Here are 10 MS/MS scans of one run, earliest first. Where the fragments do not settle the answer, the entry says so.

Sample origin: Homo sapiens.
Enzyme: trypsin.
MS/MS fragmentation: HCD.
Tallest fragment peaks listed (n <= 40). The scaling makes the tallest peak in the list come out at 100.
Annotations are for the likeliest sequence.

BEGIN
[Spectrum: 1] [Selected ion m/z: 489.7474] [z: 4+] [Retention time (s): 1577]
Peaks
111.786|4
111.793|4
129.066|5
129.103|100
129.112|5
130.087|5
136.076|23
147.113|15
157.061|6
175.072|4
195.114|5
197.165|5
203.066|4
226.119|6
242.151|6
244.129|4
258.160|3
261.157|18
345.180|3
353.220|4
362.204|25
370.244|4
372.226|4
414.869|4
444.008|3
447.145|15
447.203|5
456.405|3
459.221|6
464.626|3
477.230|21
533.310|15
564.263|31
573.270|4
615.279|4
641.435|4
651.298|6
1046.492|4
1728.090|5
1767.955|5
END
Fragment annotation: y1 +K at 147.11, y2 +N at 261.16, y3 +T at 362.20, y4 +D at 477.23, y5 +S at 564.26, y6 +S at 651.30, b3 +KIQ at 370.24, b4 +Y at 533.31, y1-H2O at 129.10, y1-NH3 at 130.09, y2-NH3 at 244.13, y3-NH3 at 345.18, y4-H2O at 459.22, b3-NH3 at 353.22, int(SS-H2O) at 157.06, int(SS) at 175.07, int(SD) at 203.07, int(IQ) at 242.15, Imm-Y at 136.08
Likeliest peptide: KIQYLTRGEESSSDTNK
How sure: confident
Precursor error: +0.5 ppm; Backbone bonds with an ion: 8 of 16; Neutral mass: 1954.960 Da; Residues the ladder does not order: K1-Q3, L5-S11

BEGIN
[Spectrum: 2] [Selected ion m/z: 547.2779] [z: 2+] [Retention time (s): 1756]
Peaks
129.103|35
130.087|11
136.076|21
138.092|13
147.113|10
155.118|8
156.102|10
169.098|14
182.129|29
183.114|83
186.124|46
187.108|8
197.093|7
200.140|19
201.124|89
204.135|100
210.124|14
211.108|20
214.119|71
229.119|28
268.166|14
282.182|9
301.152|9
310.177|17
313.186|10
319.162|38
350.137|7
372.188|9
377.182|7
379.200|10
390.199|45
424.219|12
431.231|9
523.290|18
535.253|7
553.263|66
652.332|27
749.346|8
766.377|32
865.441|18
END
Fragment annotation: y1 +K at 147.11, y2 +G at 204.14, y3 +D at 319.16, y4 +A at 390.20, y5 +Y at 553.26, y6 +V at 652.33, y7 +N at 766.38, y8 +V at 865.44, b2 +Q(deam)V at 229.12, y1-H2O at 129.10, y1-NH3 at 130.09, y2-H2O at 186.12, y2-NH3 at 187.11, y3-H2O at 301.15, y4-H2O at 372.19, y5-H2O at 535.25, y7-NH3 at 749.35, b2-H2O at 211.11, b3-H2O at 310.18, b4-H2O at 424.22, b5-H2O at 523.29, a2 at 201.12, int(VN) at 214.12, int(VVN) at 313.19, int(YAD) at 350.14, int(NVY) at 377.18, Imm-Y at 136.08
Likeliest peptide: Q(deam)VVNVYADGK
How sure: confident
Precursor error: -3.6 ppm; Backbone bonds with an ion: 8 of 9; Neutral mass: 1092.541 Da; Residues the ladder does not order: Q1-V2

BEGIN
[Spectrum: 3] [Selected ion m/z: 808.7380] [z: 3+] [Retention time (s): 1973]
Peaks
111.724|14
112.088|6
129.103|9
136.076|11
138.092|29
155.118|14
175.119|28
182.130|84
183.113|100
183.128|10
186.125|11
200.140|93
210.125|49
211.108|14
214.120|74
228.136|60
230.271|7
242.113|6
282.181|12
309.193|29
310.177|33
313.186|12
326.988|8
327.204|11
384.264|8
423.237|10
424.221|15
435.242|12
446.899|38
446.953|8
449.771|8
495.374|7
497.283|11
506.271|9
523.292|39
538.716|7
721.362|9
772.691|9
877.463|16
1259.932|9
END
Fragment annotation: y1 +R at 175.12, y3 +PY at 435.24, y4 +A at 506.27, y6 +QS at 721.36, y7 +R at 877.46, b2 +QV at 228.14, b3 +V at 327.20, b2-H2O at 210.13, b2-NH3 at 211.11, b3-H2O at 309.19, b3-NH3 at 310.18, b4-H2O at 423.24, b4-NH3 at 424.22, b5-NH3 at 523.29, a2 at 200.14, int(GK) at 186.13, int(VN) at 214.12, int(VVN) at 313.19, Imm-R-NH3 at 112.09, Imm-Y at 136.08
Likeliest peptide: QVVNVYADGKEVEDRQSAPYR picked at isotope +1
How sure: probable
Backbone bonds with an ion: 7 of 20; Neutral mass: 2423.192 Da (M+1 peak); Residues the ladder does not order: Q1-V2, N4-D14, Q16-S17, P19-Y20

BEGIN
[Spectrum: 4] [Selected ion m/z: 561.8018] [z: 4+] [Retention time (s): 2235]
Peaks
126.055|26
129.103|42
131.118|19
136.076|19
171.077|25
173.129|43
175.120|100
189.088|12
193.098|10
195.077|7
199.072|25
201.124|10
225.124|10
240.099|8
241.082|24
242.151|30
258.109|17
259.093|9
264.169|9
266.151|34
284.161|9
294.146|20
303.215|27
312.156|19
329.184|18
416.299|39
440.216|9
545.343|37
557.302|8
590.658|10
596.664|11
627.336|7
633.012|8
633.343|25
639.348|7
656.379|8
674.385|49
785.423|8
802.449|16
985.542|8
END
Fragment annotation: y2 +RK at 303.22, y3 +I at 416.30, y4 +E at 545.34, y5 +E at 674.39, y1-H2O at 129.10, y4-H2O++ at 264.17, y5-H2O at 656.38, y5-NH3++ at 329.18, b4-NH3 at 440.22, prec-NH3++++ at 557.30
Likeliest peptide: KQAEEEERRKREEEIRK picked at isotope +1
How sure: probable
Backbone bonds with an ion: 4 of 16; Neutral mass: 2243.178 Da (M+1 peak); Residues the ladder does not order: K1-E12, R16-K17

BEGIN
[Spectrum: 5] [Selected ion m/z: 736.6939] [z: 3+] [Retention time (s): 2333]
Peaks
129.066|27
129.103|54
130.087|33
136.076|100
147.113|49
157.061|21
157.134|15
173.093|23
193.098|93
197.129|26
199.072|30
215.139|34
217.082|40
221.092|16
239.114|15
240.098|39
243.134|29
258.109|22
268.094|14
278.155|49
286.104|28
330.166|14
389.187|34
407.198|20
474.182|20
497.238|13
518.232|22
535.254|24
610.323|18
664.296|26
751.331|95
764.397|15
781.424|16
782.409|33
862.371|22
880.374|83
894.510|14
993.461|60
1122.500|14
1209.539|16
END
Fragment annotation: y1 +K at 147.11, y2 +M at 278.16, y3 +E at 407.20, y4 +Q at 535.25, y5 +E at 664.30, y6 +S at 751.33, y7 +E at 880.37, y8 +I at 993.46, y8++ at 497.24, y9 +E at 1122.50, y10 +S at 1209.54, y1-H2O at 129.10, y1-NH3 at 130.09, y3-H2O at 389.19, y4-NH3 at 518.23, y7-H2O at 862.37, b2-H2O at 239.11, b2-NH3 at 240.10, b5-NH3 at 610.32, b7-H2O at 781.42, b7-NH3 at 782.41, b8-H2O at 894.51, int(TA) at 173.09, int(IT-H2O) at 197.13, int(SE-H2O) at 199.07, int(IT) at 215.14, int(SE) at 217.08, int(EI) at 243.13, int(EQ) at 258.11, int(SEI) at 330.17, int(ESEQ) at 474.18
Likeliest peptide: QQKEITALSSEIESEQEMK
How sure: confident
Precursor error: -1.3 ppm; Backbone bonds with an ion: 10 of 18; Neutral mass: 2207.060 Da; Residues the ladder does not order: Q1-S9

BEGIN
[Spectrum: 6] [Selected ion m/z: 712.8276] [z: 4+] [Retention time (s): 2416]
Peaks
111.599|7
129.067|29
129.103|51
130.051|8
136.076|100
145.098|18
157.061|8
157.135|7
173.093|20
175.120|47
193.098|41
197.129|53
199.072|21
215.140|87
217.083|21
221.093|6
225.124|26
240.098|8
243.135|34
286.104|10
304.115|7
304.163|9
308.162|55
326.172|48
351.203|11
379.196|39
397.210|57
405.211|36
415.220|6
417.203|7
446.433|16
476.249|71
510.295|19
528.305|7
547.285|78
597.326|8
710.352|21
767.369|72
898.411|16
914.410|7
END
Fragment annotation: y1 +R at 175.12, y2 +E at 304.16, y3 +T at 405.21, y4 +A at 476.25, y5 +A at 547.29, y6 +Y at 710.35, y7 +G at 767.37, y8 +M at 898.41, b2 +EI at 243.14, b4 +TA at 415.22, b5 +L at 528.31, b2-H2O at 225.12, b3-H2O at 326.17, b4-H2O at 397.21, b5-H2O at 510.30, b6-H2O at 597.33, a2 at 215.14, int(TA-CO) at 145.10, int(TA) at 173.09, int(GY-CO) at 193.10, int(SE-H2O) at 199.07, int(SE) at 217.08, int(GY) at 221.09, int(SSE-H2O) at 286.10, int(SSE) at 304.12, int(LSSE) at 417.20, Imm-Y at 136.08
Likeliest peptide: EITALSSEIESEQEM(ox)KEMGYAATER
How sure: likely
Other possibilities: EITALSSEIESEQEMKEM(ox)GYAATER, unlikely
Neutral mass: 2847.281 Da

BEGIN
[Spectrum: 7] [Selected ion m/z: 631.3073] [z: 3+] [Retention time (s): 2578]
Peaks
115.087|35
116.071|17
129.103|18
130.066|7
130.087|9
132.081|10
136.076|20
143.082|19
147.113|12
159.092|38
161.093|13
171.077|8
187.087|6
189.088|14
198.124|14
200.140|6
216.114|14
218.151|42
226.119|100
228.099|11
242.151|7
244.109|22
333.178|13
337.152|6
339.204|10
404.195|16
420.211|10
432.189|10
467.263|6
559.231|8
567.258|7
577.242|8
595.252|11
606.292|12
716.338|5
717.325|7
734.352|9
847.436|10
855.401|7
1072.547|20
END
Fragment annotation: y1 +K at 147.11, y2 +A at 218.15, y3 +N(deam) at 333.18, y4 +S at 420.21, y5 +W at 606.29, y6 +Q at 734.35, y7 +I at 847.44, y9 +PQ at 1072.55, b2 +ST at 189.09, b4 +GW at 432.19, b5 +Y at 595.25, y1-H2O at 129.10, y1-NH3 at 130.09, y2-H2O at 200.14, y6-H2O at 716.34, y6-NH3 at 717.33, b2-H2O at 171.08, b3-H2O at 228.10, b5-H2O at 577.24, a2 at 161.09, a4 at 404.20, a5 at 567.26, int(PQ-CO) at 198.12, int(GW-CO) at 216.11, int(PQ) at 226.12, int(QI) at 242.15, int(GW) at 244.11, int(PQI) at 339.20, int(QPQI) at 467.26, Imm-Y at 136.08, Imm-W at 159.09
Likeliest peptide: STGWYPQPQIQWSN(deam)AK
How sure: confident
Precursor error: +5.3 ppm; Backbone bonds with an ion: 11 of 15; Neutral mass: 1890.900 Da; Residues the ladder does not order: S1-T2, G3-W4, P6-Q7, P8-Q9

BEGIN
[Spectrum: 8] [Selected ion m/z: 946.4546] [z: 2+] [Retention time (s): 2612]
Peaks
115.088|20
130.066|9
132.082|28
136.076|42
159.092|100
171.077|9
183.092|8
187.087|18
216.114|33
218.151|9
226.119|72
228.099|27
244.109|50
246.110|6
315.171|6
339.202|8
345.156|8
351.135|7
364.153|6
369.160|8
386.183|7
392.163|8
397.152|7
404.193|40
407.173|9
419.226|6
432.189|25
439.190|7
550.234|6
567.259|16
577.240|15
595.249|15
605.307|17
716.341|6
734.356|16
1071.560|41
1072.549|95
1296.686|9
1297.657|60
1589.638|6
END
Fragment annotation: y2 +AK at 218.15, y4 +SN at 419.23, y5 +W at 605.31, y6 +Q(deam) at 734.36, y9 +PQI at 1072.55, y11 +PQ at 1297.66, b3 +STG at 246.11, b4 +W at 432.19, b5 +Y at 595.25, y3-NH3 at 315.17, y6-H2O at 716.34, b2-H2O at 171.08, b3-H2O at 228.10, b5-H2O at 577.24, a4 at 404.19, a5 at 567.26, int(GW-CO) at 216.11, int(PQ) at 226.12, int(GW) at 244.11, int(PQI) at 339.20, int(TGW) at 345.16, int(GWY) at 407.17, Imm-Y at 136.08, Imm-W at 159.09
Likeliest peptide: STGWYPQPQIQ(deam)WSNAK
How sure: probable
Precursor error: +2.4 ppm; Backbone bonds with an ion: 8 of 15; Neutral mass: 1890.895 Da; Residues the ladder does not order: S1-G3, P6-Q7, P8-I10, S13-N14, A15-K16

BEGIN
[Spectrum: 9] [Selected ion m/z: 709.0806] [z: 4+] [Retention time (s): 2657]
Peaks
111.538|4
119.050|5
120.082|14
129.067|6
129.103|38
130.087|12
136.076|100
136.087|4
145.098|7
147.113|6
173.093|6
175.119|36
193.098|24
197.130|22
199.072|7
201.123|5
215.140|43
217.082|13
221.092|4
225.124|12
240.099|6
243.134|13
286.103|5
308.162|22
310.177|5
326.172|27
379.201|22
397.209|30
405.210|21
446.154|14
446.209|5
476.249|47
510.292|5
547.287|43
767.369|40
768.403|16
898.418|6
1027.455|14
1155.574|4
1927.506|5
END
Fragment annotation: y1 +R at 175.12, y3 +TE at 405.21, y4 +A at 476.25, y5 +A at 547.29, y7 +GY at 767.37, y8 +M at 898.42, y9 +E at 1027.46, b2 +EI at 243.13, b2-H2O at 225.12, b3-H2O at 326.17, b4-H2O at 397.21, b5-H2O at 510.29, a2 at 215.14, int(TA-CO) at 145.10, int(TA) at 173.09, int(GY-CO) at 193.10, int(SE-H2O) at 199.07, int(LS) at 201.12, int(SE) at 217.08, int(GY) at 221.09, int(KEMG) at 446.21, Imm-Y at 136.08
Likeliest peptide: EITALSSEIESEQEMKEMGYAATER picked at isotope +1
How sure: probable
Backbone bonds with an ion: 8 of 24; Neutral mass: 2832.293 Da (M+1 peak); Residues the ladder does not order: E1-I2, T3-K16, G19-Y20, T23-E24

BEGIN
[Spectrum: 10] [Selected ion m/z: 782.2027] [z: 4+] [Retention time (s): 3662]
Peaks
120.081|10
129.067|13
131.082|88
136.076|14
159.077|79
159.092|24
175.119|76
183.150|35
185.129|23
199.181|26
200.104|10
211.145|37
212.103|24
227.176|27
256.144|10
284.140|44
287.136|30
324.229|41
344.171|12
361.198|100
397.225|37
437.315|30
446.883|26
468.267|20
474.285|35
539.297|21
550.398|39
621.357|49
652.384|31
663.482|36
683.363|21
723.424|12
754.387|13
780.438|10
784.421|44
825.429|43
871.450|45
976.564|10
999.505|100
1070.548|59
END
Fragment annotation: y1 +R at 175.12, y2 +W at 361.20, y3 +L at 474.29, y4 +F at 621.36, y5 +Y at 784.42, y6 +S at 871.45, y8 +GA at 999.51, y9 +A at 1070.55, b2 +SA at 159.08, b3 +Q at 287.14, b6 +PWI at 683.36, b7 +A at 754.39, b8 +A at 825.43, y2-NH3 at 344.17, a2 at 131.08, int(AG) at 129.07, int(LP-CO) at 183.15, int(IA) at 185.13, int(IL-CO) at 199.18, int(AQ) at 200.10, int(LP) at 211.15, int(IL) at 227.18, int(PW-CO) at 256.14, int(PW) at 284.14, int(LPI) at 324.23, int(PWI) at 397.23, int(LPIL) at 437.32, int(PWIAA) at 539.30, int(PILLL) at 550.40, int(PWIAAL) at 652.38, int(PILLLL) at 663.48, Imm-F at 120.08, Imm-Y at 136.08, Imm-W at 159.09
Likeliest peptide: SAQPWIAALAGTLPILLLLLAGASYFLWR
How sure: probable
Precursor error: -0.8 ppm; Backbone bonds with an ion: 13 of 28; Neutral mass: 3124.782 Da; Residues the ladder does not order: S1-A2, P4-I6, L9-L20, G22-A23